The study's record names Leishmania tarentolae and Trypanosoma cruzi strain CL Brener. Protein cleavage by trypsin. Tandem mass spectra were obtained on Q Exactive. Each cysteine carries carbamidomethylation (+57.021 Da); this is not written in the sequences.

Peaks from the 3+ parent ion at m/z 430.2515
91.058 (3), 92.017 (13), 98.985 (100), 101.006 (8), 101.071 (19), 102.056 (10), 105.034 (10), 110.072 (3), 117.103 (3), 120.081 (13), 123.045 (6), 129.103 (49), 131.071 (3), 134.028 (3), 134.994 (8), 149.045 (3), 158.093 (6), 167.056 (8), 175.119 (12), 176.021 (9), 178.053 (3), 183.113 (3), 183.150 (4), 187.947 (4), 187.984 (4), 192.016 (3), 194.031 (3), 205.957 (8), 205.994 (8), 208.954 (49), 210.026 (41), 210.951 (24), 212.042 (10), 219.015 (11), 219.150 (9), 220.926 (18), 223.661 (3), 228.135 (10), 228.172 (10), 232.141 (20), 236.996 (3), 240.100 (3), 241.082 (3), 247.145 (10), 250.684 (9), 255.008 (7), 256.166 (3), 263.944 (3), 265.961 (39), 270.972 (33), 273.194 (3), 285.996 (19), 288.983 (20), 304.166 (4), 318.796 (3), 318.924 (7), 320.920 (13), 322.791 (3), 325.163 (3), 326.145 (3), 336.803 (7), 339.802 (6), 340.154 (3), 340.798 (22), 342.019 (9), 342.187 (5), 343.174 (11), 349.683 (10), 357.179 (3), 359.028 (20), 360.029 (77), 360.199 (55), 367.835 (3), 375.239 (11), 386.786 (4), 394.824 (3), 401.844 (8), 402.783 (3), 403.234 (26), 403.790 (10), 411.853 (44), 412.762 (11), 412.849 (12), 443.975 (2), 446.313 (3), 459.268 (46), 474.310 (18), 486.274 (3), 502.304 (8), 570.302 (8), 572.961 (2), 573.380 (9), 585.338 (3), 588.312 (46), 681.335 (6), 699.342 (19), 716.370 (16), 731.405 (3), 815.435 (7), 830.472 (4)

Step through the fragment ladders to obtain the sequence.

The neutral mass is 1287.733 Da for the 3+ precursor at m/z 430.2515.

y series, read from the C-terminus, beginning at water plus a proton (19.018):
y1 175.119: +156.101 = R
y2 232.141: +57.022 = G
y3 360.199: +128.058 = Q
y4 459.268: +99.069 = V
y5 588.312: +129.044 = E
y6 716.370: +128.058 = Q
y7 815.435: +99.065 = V
Step from the last y ion to MH+: 473.30 = an unread stretch

The b-ion series, read from the N-terminus, with a start of 1.007 (one proton):
b2 228.172: +227.165 = possibly K + V
b3 375.239: +147.067 = F
b4 474.310: +99.071 = V
b5 573.380: +99.070 = V
b7 830.472: +257.092 = possibly C(+57.02) + P, or E + Q

So far the sequence reads <227.165>FVVQEVQGR, with masses in place of the unread parts.

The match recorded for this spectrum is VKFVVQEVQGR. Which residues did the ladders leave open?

227.165: VK, 227.163 by calculation
Its calculated mass is 1287.730 Da, and the precursor gives 1287.733.

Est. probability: 0.99
Fragment assignments:
360.199,y3
588.312,y5
459.268,y4
232.141,y2
101.071,imm(Q)
699.342,y6-NH3
474.310,b4
716.370,y6
120.081,imm(F)
175.119,y1
343.174,y3-NH3
375.239,b3
228.172,b2
349.683,y6-H2O²⁺
102.056,imm(E)
573.380,b5
570.302,y5-H2O
815.435,y7
158.093,y1-NH3
342.187,y3-H2O
830.472,b7
446.313,a4
357.179,VQE internal